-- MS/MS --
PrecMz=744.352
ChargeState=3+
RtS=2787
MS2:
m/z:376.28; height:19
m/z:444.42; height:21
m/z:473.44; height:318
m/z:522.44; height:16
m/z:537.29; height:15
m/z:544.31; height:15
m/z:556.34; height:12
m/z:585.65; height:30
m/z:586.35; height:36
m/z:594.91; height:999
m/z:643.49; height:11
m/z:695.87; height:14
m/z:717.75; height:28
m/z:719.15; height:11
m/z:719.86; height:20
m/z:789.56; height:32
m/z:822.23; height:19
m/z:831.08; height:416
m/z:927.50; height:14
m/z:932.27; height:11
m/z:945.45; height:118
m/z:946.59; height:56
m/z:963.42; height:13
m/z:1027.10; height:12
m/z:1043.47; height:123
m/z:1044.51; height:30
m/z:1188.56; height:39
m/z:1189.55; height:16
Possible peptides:
1. [TMT6plex]-NREEEWDPEYT[Phospho]PK[TMT6plex] | 0.99
Elemental formula: C90[13C]8H146N21[15N]2O34P
Cleavages seen: 4 of 12
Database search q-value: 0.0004
Protein match: Thyroid hormone receptor-associated protein 3 (THRAP3, Q9Y2W1)
Residues: 864-876
Annotated peaks: y1+ (376.28) | b5++ (444.42) | y2+ or y6-H3PO4++ (473.44) | y3-H3PO4+ (556.34) | b7-H2O++ (585.65) | b7++ (594.91) | b10++ (789.56) | b11-H3PO4++ (831.08) | y6-H3PO4+ (945.45) | y6+ (1043.47) | y6+ iso1 (1044.51) | b7+ (1188.56) | b7+ iso1 (1189.55)

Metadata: Sample: Homo sapiens. Nuclear/cytosolic fractionation; LysC/trypsin digestion, TMT labelling and pooling, Fe-NTA phosphopeptide enrichment, high-pH reversed-phase fractionation (6 fractions); nanoLC on Accucore150 C18, Orbitrap Fusion Lumos, SPS-MS3 TMT. Experimental condition: strain: HEK293T; material: cells; extract: phosphopeptide enrichment (Fe-NTA); fraction: 3. The enzyme used for digestion was trypsin. The mass spectrometer used was Orbitrap Fusion Lumos, with CID as the fragmentation method. Low-resolution MS/MS; allow 0.5 m/z on fragment masses.